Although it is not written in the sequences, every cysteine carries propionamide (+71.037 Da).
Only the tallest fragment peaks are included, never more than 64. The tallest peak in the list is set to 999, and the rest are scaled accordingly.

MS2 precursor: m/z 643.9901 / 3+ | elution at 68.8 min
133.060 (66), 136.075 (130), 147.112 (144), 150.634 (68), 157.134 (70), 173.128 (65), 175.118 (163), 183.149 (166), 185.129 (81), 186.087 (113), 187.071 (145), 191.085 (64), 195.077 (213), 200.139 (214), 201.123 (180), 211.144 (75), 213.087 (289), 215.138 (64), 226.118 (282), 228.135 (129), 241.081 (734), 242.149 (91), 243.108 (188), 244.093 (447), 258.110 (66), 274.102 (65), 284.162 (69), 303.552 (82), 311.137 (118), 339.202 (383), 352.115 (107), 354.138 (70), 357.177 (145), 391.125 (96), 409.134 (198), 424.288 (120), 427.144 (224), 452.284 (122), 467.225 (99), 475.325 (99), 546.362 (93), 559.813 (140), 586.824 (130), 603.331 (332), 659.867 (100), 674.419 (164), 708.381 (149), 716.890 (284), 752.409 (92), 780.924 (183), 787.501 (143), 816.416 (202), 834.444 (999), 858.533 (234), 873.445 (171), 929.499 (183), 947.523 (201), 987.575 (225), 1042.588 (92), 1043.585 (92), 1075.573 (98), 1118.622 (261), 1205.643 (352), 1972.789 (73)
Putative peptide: [-17.0265]-QEEGANLSMEALQASLKK
Certainty: confident
PTMs: cyclisation to pyroglutamate on the N-terminus
Calculated monoisotopic mass: 1928.9513 Da
Precursor mass error: -1.5 ppm
Explained intensity: 52%
Bond coverage: 14 of 17
From protein: Solute carrier family 22 member 6 (SLC22A6, Q864Z3)
Observed mass: 1928.948 Da
Residues whose order the peaks leave open: Q1-E2, S15-K17
Assignments:
147.112  y1
157.134  AL-CO internal
173.128  LS-CO internal
185.129  AL internal
186.087  AN internal
187.071  EG internal
200.139  NL-CO internal
201.123  LS internal
213.087  a2
228.135  NL internal
241.081  b2
242.149  LQ internal
243.108  GAN internal
258.110  EGA internal
352.115  b3-H2O
409.134  b4-H2O
427.144  b4
475.325  y4
546.362  y5
559.813  y10^2
603.331  y11^2
659.867  y12^2
674.419  y6
708.381  y13-NH3^2
716.890  y13^2
752.409  y14^2
780.924  y15^2
787.501  y7
858.533  y8
987.575  y9
1118.622  y10
1205.643  y11
Probably co-isolated: LPQLPITNFSR (2+, m/z 643.37): y1 175.118, b2 211.144, b3 339.202, b4 452.284, y7 834.444, y8 947.523

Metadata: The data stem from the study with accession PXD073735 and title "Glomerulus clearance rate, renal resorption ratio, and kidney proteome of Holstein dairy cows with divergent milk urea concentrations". The specimen is from Bos taurus. Sample details: strain: German Holstein; material: kidney cortex and medulla; medium: total mixed ration, 15% crude protein. Proteins were proteolysed with trypsin. Measured on Q Exactive HF.